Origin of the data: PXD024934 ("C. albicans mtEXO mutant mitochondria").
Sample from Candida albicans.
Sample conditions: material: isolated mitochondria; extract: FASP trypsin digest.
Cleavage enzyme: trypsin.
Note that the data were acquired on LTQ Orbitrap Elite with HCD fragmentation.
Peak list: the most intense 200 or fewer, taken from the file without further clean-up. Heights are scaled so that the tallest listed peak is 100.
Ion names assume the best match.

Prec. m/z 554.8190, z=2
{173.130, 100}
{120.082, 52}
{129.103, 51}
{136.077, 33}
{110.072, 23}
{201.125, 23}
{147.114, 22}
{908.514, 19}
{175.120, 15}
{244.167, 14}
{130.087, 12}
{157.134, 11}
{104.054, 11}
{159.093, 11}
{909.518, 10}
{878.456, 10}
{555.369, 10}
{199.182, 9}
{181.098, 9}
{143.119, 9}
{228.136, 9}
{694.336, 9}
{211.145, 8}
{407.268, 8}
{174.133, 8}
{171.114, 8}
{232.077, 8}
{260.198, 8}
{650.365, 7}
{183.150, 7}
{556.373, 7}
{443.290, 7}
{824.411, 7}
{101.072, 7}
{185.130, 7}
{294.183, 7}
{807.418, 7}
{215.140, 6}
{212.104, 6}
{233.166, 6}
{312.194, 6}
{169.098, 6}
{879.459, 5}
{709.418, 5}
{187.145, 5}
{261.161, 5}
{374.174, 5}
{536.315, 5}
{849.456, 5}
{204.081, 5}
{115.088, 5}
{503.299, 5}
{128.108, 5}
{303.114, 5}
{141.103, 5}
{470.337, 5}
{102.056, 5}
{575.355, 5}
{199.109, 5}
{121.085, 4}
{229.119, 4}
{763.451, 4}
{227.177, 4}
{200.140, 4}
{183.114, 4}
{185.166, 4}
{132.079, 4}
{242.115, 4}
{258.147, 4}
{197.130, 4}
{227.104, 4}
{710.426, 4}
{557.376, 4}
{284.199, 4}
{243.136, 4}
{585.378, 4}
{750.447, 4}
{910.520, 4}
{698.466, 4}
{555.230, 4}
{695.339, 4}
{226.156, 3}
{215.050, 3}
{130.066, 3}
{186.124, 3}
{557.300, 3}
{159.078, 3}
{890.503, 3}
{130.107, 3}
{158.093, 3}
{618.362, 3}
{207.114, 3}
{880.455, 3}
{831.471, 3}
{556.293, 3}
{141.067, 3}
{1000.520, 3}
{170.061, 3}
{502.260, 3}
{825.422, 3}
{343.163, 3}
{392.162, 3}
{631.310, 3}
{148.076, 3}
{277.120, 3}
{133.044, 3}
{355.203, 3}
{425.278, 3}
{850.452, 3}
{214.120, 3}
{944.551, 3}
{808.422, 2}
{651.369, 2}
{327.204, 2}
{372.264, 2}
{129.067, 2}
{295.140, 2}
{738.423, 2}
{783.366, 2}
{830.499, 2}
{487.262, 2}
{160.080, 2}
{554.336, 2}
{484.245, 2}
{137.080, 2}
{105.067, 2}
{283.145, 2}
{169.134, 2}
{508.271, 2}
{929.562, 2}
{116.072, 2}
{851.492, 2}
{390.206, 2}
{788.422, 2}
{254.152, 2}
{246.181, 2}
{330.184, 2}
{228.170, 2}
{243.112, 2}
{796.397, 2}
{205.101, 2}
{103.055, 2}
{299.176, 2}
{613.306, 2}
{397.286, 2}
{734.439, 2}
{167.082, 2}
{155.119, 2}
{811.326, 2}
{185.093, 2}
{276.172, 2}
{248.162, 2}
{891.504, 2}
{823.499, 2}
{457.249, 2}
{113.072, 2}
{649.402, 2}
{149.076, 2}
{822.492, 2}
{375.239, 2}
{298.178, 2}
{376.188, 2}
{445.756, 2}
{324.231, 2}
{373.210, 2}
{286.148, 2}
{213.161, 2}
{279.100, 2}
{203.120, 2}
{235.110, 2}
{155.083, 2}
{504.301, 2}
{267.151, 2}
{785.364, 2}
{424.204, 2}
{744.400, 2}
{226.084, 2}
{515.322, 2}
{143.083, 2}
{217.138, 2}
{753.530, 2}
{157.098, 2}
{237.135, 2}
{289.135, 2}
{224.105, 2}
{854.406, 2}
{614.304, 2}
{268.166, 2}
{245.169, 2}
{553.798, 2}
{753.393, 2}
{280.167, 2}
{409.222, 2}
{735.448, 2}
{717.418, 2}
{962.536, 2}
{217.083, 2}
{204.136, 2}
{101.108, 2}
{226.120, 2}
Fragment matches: y1+ +K (147.11), y2+ +L (260.20), y3+ +F (407.27), y4+ +E (536.32), y5+ +I (649.40), y6+ +T (750.45), y7+ +T (851.49), y8+ +G (908.51), b2+ +SI (201.13), b3+ +G (258.15), y1-H2O+ (129.10), y1-NH3+ (130.09), y8-H2O+ (890.50), y8-H2O++ (445.76), b2-H2O+ (183.11), a2+ (173.13), internal-IGTT (373.21), internal-IEF (390.21), K immonium (101.11), E immonium (102.06), F immonium (120.08), F immonium M+1 (121.09), y1-H2O+ M+1 (130.11), a2+ M+1 (174.13), y8-H2O+ M+1 (891.50), y8+ M+1 (909.52), y8+ M+2 (910.52)
Candidate: SIGTTIEFLK
Estimated probability: 0.99
Elemental formula: C51H85N11O16
Precursor mass error: +5.3 ppm
Matched intensity: 35%
Bond coverage: 8 of 9
Protein: Protoporphyrinogen oxidase (HEM14, A0A1D8PEF0)
Protein positions: 123-132
Measured neutral mass: 1107.623 Da
Peptide ends: one end was not made by the enzyme
Residues the ladder does not order: S1-I2